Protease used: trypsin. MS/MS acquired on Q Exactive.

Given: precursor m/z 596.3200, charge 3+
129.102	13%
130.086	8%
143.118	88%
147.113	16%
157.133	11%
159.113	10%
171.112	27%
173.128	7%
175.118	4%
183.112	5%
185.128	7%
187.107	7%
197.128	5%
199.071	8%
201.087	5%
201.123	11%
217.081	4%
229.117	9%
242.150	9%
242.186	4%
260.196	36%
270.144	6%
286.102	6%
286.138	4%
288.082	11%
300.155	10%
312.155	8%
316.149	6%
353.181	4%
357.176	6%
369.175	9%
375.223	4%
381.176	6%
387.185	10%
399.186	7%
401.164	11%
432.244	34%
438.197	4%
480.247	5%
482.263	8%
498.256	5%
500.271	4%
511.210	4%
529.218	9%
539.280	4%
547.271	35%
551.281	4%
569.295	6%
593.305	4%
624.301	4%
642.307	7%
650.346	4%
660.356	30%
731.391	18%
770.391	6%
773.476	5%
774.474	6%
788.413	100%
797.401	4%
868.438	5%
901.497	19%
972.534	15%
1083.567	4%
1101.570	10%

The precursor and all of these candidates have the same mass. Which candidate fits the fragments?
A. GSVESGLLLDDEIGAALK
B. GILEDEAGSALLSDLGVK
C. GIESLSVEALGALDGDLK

Answer: C

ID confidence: 0.99
Ion assignments:
y1-18 129.102
y1-17 130.086
a2 143.118
y1 147.113
int(AL-28) 157.133
int(SV-28) 159.113
b2 171.112
int(SL-28) 173.128
int(SL-18) 183.112
int(AL) 185.128
int(SV) 187.107
int(ES-18) 199.071
int(EA) 201.087
int(SL) 201.123
int(ES) 217.081
int(VE) 229.117
int(ALG) 242.150
y2-18 242.186
y2 260.196
int(LDG) 286.138
int(DGD) 288.082
b3 300.155
int(SVE) 316.149
int(GALD) 357.176
b4-18 369.175
y3 375.223
b4 387.185
int(LDGD) 401.164
y4 432.244
b5-18 482.263
b5 500.271
y5 547.271
b6-18 569.295
y6 660.356
y7 731.391
y8 788.413
b8-18 797.401
b9-18 868.438
y9 901.497
y10 972.534
y11-18 1083.567
y11 1101.570